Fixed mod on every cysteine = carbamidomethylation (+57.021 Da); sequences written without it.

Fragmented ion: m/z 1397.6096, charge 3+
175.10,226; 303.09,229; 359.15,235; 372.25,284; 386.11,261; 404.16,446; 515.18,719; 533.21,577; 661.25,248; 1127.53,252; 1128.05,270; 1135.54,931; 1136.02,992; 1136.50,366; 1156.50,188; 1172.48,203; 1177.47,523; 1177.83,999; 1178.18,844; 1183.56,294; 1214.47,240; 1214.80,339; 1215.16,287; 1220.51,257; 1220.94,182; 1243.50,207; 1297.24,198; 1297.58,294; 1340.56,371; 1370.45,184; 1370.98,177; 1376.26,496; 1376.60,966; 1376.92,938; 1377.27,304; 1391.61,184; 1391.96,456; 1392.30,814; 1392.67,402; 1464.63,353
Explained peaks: none
Sequences that fit: unknown
Measured neutral mass: 4189.807 Da

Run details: Sampled organism(s): Homo sapiens. Proteolysis was carried out with trypsin. Fragment spectra were generated by HCD and measured on Orbitrap Fusion Lumos. MS2 resolution: low (0.5 m/z tolerance).